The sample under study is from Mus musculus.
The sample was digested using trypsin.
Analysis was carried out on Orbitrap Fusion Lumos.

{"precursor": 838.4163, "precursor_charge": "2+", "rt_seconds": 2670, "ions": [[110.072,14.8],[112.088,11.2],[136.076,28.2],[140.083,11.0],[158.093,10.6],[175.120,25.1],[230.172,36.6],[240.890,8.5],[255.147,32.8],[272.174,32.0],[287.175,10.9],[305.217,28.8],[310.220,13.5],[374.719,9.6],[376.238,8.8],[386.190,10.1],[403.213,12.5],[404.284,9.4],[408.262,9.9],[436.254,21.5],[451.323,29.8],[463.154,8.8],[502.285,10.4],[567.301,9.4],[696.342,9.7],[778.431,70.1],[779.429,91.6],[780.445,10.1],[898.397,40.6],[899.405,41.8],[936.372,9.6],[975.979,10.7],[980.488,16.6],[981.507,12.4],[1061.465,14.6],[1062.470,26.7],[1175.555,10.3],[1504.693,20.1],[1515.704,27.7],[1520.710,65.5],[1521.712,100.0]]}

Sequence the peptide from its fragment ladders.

The precursor ion at m/z 838.4163 carries charge 2+, so its neutral mass is 1674.818 Da.

Take water plus a proton (19.018) as the start and read the y series from the C-terminus:
y1 175.120: +156.102 = R
y2 272.174: +97.054 = P
y3 403.213: +131.039 = M
y4 502.285: +99.072 = V
y6 778.431: +276.146 = a gap that could be L/I + Y
y8 980.488: +202.057 = a gap that could be D + S
Subtracting the last y ion from MH+: 695.34 = residues not identified by this step

b series | from N-terminus | start H+ (1.007):
b1 436.254: +435.247 = M with the terminal +304.21
b2 567.301: +131.047 = M
b3 696.342: +129.041 = E
b5 898.397: +202.055 = a gap that could be D + S
b6 1061.465: +163.068 = Y

Between the cleavages of b 1061.465 and y 502.285, by the precursor mass: 113.08 = L/I

That gives (tmtpro)-MME{202.055}YLVMPR; these steps do not settle the rest. Read L as L or I.

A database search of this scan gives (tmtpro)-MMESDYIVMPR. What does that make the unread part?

SD weighs 202.059, for the gap of 202.055.
The whole peptide comes to 1674.810 Da, against 1674.818 measured.

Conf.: 99%
Fragment matches: 112.09 = R-17 immonium, 136.08 = Y immonium, 158.09 = y_1-17, 175.12 = y_1, 255.15 = y_2-17, 272.17 = y_2, 305.22 = whole tag, 386.19 = y_3-17, 403.21 = y_3, 408.26 = a_1, 436.25 = b_1, 463.15 = internal MESD, 502.29 = y_4, 567.30 = b_2, 696.34 = b_3, 778.43 = y_6, 898.40 = b_5, 899.41 = b_5+i, 980.49 = y_8, 1061.47 = b_6